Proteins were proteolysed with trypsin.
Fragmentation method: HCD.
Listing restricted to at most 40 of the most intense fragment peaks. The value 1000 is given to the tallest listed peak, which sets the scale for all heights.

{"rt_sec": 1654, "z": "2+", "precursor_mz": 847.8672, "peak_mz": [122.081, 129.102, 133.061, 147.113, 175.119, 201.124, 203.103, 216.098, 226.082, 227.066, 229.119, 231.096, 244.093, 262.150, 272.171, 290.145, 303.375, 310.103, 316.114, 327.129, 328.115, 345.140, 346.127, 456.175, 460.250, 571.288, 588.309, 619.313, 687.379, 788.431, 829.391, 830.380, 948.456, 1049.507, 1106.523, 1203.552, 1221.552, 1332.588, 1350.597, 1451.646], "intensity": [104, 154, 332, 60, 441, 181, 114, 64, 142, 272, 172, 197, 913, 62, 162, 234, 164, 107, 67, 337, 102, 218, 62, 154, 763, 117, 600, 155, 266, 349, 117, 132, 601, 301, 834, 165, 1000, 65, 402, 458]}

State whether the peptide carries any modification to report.
Yes. Mods: carbamidomethylation on C8.

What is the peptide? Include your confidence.
  DQTEDGTC(cam)TVQGLDR (prob. 99%)

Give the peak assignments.
175.119 -> y1 | 290.145 -> y2 | 460.250 -> y4 | 588.309 -> y5 | 687.379 -> y6 | 788.431 -> y7 | 948.456 -> y8 | 1049.507 -> y9 | 1106.523 -> y10 | 1221.552 -> y11 | 1350.597 -> y12 | 1451.646 -> y13 | 244.093 -> b2 | 345.140 -> b3 | 571.288 -> y5-NH3 | 1203.552 -> y11-H2O | 1332.588 -> y12-H2O | 226.082 -> b2-H2O | 227.066 -> b2-NH3 | 327.129 -> b3-H2O | 328.115 -> b3-NH3 | 456.175 -> b4-H2O | 216.098 -> a2 | 201.124 -> int(TV) | 203.103 -> int(TE-CO) | 229.119 -> int(LD) | 231.096 -> int(TE) | 346.127 -> int(TED)

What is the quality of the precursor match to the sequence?
theoretical_mz=847.8679; error=-0.9 ppm.

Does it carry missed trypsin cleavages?
Missed cleavages: none.

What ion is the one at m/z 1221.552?
Ion y11 is the peak at m/z 1221.552: the last 11 residues (DGTCTVQGLDR), charge 1+.